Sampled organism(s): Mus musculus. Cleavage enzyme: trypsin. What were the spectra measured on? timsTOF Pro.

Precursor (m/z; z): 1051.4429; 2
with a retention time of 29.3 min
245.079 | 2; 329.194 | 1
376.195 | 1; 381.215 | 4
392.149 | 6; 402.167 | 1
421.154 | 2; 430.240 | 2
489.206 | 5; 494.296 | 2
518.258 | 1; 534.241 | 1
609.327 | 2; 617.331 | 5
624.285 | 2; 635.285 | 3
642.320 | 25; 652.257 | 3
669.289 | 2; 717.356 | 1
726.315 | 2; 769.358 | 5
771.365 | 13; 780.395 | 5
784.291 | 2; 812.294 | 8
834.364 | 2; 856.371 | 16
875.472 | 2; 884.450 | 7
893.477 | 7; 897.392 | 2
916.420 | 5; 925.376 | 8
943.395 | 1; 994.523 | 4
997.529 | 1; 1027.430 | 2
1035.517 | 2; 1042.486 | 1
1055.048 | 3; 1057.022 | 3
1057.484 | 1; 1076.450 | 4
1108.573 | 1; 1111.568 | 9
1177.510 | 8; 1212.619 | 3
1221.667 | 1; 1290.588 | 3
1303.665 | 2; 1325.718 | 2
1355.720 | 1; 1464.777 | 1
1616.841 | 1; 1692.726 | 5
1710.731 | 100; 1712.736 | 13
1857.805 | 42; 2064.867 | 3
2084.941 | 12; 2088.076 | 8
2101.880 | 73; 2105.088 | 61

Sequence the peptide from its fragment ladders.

Given a precursor m/z of 1051.4429 and a charge of 2+, the neutral mass equals 2100.871 Da.

Series: y; read from: C-terminus; start: water plus a proton (19.018):
y ion 381.215: +362.197 = a gap (residues unknown)
y ion 494.296: +113.081 = L/I
y ion 609.327: +115.031 = D
y ion 769.358: +160.031 = C(+57.02)
y ion 916.420: +147.062 = F
y ion 1076.450: +160.030 = C(+57.02)
y ion 1177.510: +101.060 = T
y ion 1290.588: +113.078 = L/I
y ion 1710.731: +420.143 = a gap (residues unknown)
y ion 1857.805: +147.074 = F
From the final y ion to the whole peptide (MH+): 244.07 = tentatively D + E, or M(+15.99) + P, order unknown

b-ion ladder, read starting at the N-terminus, from a single proton (1.007):
b2 245.079: +244.072 = tentatively D + E, or M(+15.99) + P, order unknown
b3 392.149: +147.070 = F
b4 489.206: +97.057 = P
b5 652.257: +163.051 = Y
b6 812.294: +160.037 = C(+57.02)
b7 925.376: +113.082 = L/I

These singly charged ions give only part of the sequence: <gap 244.072>FPYC[Carbamidomethyl]LTC[Carbamidomethyl]FC[Carbamidomethyl]DL<gap 362.197>. Mass does not tell L from I, so L stands for either.

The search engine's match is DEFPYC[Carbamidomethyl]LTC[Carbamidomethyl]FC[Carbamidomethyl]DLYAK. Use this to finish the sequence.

DE accounts for the 244.072 gap (calc. 244.070).
YAK accounts for the 362.197 gap (calc. 362.195).
The whole peptide comes to 2100.863 Da, against 2100.871 measured.

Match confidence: 0.99
Ions assigned:
b2: 245.08
y3: 381.22
b3: 392.15
int(PYC[Carbamidomethyl]): 421.15
b4: 489.21
y4: 494.30
int(PYC[Carbamidomethyl]L): 534.24
y5: 609.33
int(PYC[Carbamidomethyl]LT): 635.29
b5: 652.26
y6: 769.36
b6: 812.29
y7: 916.42
b7: 925.38
y8: 1076.45
y9: 1177.51
y10: 1290.59
y13-H2O: 1692.73
y13: 1710.73
y14: 1857.81
precursor: 2101.88